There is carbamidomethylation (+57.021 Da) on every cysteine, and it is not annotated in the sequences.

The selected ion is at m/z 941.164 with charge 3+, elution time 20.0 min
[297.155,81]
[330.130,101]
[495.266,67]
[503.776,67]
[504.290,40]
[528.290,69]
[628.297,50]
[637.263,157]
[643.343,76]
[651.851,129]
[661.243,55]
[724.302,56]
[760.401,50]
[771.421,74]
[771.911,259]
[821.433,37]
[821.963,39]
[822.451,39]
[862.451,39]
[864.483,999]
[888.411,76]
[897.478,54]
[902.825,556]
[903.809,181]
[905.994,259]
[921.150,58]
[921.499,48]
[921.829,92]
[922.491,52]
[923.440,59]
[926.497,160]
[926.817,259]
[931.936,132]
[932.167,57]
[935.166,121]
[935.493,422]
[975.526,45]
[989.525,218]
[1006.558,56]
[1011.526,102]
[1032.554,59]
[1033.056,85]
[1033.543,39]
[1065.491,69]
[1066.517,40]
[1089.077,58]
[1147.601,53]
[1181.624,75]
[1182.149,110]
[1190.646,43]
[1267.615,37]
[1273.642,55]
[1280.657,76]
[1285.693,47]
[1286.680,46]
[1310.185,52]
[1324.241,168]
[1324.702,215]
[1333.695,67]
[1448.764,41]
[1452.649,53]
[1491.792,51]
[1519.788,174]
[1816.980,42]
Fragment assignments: 297.155 [int(PAQ)] | 330.130 [b(3)] | 495.266 [y(10)-NH3²⁺] | 503.776 [y(10)²⁺] | 528.290 [y(5)] | 628.297 [b(6)] | 643.343 [y(13)-NH3²⁺] | 651.851 [y(13)²⁺] | 760.401 [b(15)²⁺] | 771.421 [y(16)²⁺] | 821.433 [y(8)-NH3] | 864.483 [y(26)³⁺] | 897.478 [y(19)-NH3²⁺] | 902.825 [y(27)³⁺] | 905.994 [y(19)²⁺] | 935.166 [precursor-H2O³⁺] | 935.493 [precursor-NH3³⁺] | 975.526 [y(20)-NH3²⁺] | 989.525 [y(10)-NH3] | 1006.558 [y(10)] | 1011.526 [b(9)] | 1032.554 [y(21)-NH3²⁺] | 1033.056 [y(21)-NH3²⁺ iso1] | 1089.077 [y(22)-NH3²⁺] | 1147.601 [b(23)²⁺] | 1181.624 [y(24)-NH3²⁺] | 1280.657 [b(12)] | 1285.693 [y(13)-NH3] | 1448.764 [b(14)] | 1491.792 [a(15)] | 1519.788 [b(15)]
Ranking: {"DDVLGQLNRPATPAAPAQPAGPRPNAAR": 0.90}
Modified residues: none | Chemical formula: C120H197N41O38 | Theoretical neutral mass: 2820.4743 Da | Intensity explained: 60% | Cleavages seen: 10 of 27 | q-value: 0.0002 | Protein: Dihydrolipoyllysine-residue succinyltransferase component of 2-oxoglutarate dehydrogenase complex (sucB, Q1CZK2) | Taxon: Myxococcus xanthus | Order not shown by the fragments: L4-Q6, L7-R9, P10-T12, P13-A14, P16-Q18, P19-R23, P24-R28

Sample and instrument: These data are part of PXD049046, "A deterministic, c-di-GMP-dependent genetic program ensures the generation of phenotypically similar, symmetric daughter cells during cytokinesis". Organism(s): Myxococcus xanthus. Sample details: material: cells; treatment: biotin 100 µM and cephalexin 35 µg/ml; time: 4 h; medium: 1% CTT liquid medium; extract: streptavidin enrichment of biotinylated proteins, on-bead tryptic digest. Cleaved with trypsin. Mass spectrometer: Orbitrap Exploris 480. Fragmentation method: HCD.